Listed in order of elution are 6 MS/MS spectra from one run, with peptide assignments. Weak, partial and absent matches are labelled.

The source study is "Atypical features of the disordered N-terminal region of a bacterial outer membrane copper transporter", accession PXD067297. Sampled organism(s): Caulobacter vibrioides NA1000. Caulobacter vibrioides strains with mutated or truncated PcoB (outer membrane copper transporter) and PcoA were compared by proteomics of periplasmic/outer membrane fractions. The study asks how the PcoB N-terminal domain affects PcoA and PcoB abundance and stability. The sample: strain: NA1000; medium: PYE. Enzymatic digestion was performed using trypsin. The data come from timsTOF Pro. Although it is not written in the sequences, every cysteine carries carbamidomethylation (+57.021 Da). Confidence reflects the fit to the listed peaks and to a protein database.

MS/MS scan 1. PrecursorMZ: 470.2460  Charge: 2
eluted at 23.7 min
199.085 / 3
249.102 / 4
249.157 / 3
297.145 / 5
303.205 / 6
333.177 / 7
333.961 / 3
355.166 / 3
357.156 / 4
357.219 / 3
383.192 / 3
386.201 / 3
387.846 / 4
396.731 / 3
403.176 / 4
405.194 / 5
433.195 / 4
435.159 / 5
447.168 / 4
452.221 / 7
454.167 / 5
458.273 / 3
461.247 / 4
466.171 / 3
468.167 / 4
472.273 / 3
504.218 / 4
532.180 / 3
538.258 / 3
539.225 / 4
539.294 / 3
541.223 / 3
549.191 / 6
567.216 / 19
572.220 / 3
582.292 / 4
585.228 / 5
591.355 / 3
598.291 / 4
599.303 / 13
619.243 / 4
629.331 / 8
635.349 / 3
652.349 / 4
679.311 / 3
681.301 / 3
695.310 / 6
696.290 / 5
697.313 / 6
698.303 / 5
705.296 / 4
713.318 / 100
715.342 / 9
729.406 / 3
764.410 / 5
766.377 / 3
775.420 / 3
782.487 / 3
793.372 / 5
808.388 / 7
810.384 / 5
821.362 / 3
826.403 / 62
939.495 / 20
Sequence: LIDQHGEK - 99%
PTMs: none; Bonds covered: 5 of 7; Residues whose order the peaks leave open: Q4-H5, G6-E7
Fragment ions:
333.177  y3
405.194  y7-NH3 2+
452.221  y4-H2O
598.291  y5
695.310  y6-H2O
696.290  y6-NH3
713.318  y6
793.372  b7
808.388  y7-H2O
826.403  y7

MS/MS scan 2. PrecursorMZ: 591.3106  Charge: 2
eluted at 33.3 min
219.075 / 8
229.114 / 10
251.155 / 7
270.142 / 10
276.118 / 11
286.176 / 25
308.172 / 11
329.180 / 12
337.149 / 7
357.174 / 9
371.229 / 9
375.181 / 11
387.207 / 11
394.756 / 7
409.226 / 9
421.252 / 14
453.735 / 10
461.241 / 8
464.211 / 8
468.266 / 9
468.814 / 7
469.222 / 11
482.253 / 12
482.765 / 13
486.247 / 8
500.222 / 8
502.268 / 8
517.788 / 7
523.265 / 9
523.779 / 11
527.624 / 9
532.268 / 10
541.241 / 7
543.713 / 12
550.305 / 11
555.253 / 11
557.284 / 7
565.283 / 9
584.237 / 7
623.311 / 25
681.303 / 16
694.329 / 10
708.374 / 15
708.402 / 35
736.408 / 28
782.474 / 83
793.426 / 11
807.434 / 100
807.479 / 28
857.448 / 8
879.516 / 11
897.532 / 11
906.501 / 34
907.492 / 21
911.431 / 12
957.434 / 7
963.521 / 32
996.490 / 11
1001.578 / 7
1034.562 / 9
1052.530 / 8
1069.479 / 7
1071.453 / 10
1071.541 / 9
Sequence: LHGLSDLAVGAE - 99%
PTMs: none; Bonds covered: 8 of 11; Residues whose order the peaks leave open: L1-G3, S5-D6
Fragment ions:
276.118  y3
308.172  b3
357.174  y4-H2O
375.181  y4
421.252  b4
517.788  b11 2+
623.311  b6
708.402  a7
736.408  b7
807.434  b8
906.501  b9
963.521  b10
1034.562  b11

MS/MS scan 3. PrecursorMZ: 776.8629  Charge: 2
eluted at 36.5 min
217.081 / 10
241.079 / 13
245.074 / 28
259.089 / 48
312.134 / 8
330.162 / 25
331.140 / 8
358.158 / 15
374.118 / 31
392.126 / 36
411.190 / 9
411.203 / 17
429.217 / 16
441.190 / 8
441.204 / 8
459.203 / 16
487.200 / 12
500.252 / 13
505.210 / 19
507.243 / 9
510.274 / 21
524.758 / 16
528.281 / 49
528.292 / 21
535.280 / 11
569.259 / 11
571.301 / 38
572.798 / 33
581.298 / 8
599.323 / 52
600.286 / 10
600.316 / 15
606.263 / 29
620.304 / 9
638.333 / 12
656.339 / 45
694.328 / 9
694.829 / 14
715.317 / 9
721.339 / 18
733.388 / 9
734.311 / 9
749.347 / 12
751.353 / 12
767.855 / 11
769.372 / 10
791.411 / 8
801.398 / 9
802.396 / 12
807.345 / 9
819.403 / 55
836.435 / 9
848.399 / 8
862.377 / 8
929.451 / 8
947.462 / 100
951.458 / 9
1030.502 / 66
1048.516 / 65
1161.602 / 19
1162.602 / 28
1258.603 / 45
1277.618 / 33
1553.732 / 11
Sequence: VPMTVAGYQTLDEE - 98%
PTMs: none; Bonds covered: 8 of 13; Residues whose order the peaks leave open: V1-T4, D12-E14
Fragment ions:
217.081  internal DE-CO
245.074  internal DE
259.089  y2-H2O
358.158  internal LDE
374.118  y3-H2O
392.126  y3
411.203  b4-H2O
429.217  b4
459.203  internal TLDE
487.200  y4-H2O
500.252  internal PMTVA
505.210  y4
510.274  b5-H2O
528.281  b5
599.323  b6
606.263  y5
638.333  b7-H2O
656.339  b7
734.311  y6
767.855  precursor-H2O 2+
791.411  a8
801.398  b8-H2O
819.403  b8
929.451  b9-H2O
947.462  b9
1030.502  b10-H2O
1048.516  b10
1161.602  b11
1258.603  b12-H2O

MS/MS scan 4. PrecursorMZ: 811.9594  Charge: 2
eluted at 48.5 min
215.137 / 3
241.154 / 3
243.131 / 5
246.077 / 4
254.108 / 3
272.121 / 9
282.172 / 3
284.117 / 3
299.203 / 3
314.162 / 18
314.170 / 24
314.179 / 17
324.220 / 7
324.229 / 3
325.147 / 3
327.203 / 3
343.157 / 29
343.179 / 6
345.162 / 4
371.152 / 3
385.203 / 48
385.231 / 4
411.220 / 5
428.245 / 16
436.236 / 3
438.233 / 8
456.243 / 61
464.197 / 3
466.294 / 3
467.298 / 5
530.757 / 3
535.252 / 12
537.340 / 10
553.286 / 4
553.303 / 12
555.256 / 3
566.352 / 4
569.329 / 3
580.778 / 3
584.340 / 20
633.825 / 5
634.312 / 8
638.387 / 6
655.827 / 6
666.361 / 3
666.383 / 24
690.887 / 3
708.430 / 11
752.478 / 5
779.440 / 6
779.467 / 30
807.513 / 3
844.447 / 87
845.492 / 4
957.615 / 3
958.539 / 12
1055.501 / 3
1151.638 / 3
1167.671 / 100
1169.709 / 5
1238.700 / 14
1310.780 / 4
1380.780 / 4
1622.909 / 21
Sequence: IEAAAPLIPIVTSGDR - 99%
PTMs: none; Bonds covered: 9 of 15; Residues whose order the peaks leave open: I1-E2, P9-I10, T12-R16
Fragment ions:
215.137  a2
243.131  b2
272.121  internal EAA
314.170  b3
324.229  internal PLI
343.157  internal EAAA
385.203  b4
438.233  b5-H2O
456.243  b5
535.252  y5
553.303  b6
584.340  y11 2+
634.312  y6
638.387  a7
666.383  b7
690.887  y14 2+
779.467  b8
844.447  y8
1167.671  y11
1238.700  y12
1380.780  y14
1622.909  precursor

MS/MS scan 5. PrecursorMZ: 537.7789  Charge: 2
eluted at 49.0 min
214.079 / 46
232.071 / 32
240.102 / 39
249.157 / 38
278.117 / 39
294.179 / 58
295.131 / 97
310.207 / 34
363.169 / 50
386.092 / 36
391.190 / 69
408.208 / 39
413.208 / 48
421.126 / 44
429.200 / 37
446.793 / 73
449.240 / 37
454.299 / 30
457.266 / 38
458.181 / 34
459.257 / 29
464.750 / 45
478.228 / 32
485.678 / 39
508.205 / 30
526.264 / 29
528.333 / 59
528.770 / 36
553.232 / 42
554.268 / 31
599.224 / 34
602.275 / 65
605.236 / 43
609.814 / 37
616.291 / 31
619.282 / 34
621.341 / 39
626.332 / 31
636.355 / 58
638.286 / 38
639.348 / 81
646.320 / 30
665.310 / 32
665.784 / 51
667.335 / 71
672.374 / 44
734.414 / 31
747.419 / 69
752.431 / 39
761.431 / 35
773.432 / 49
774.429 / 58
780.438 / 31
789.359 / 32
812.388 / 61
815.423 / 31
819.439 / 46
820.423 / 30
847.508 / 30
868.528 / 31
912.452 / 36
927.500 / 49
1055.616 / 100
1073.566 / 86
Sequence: KFDYILFE - 50% or none of these - 50%
Fragment ions:
295.131  y2
391.190  b3
408.208  y3
526.264  a4
528.770  precursor-H2O 2+
554.268  b4
639.348  a5
667.335  b5
752.431  a6
780.438  b6
927.500  b7

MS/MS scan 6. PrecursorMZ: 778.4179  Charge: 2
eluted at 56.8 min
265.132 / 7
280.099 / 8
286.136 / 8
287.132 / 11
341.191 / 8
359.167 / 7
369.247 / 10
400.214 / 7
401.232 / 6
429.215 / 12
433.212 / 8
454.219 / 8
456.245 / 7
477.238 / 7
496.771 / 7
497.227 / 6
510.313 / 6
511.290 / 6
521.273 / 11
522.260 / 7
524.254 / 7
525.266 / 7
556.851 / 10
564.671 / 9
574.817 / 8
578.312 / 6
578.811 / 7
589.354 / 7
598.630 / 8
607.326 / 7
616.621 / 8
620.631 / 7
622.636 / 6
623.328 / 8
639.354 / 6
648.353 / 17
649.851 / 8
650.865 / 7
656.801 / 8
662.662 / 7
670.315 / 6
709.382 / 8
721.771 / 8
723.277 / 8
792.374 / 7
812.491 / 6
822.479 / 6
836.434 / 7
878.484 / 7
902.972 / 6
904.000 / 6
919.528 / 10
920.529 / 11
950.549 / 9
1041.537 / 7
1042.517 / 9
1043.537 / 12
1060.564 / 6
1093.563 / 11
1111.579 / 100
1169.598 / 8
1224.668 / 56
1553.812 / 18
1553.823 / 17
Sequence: FGATPLPVDAAALAIE - 55% or none of these - 45%
Fragment ions:
359.167  b4-H2O
369.247  internal ALAI
525.266  internal PVDAAA
1093.563  b12-H2O
1111.579  b12
1224.668  b13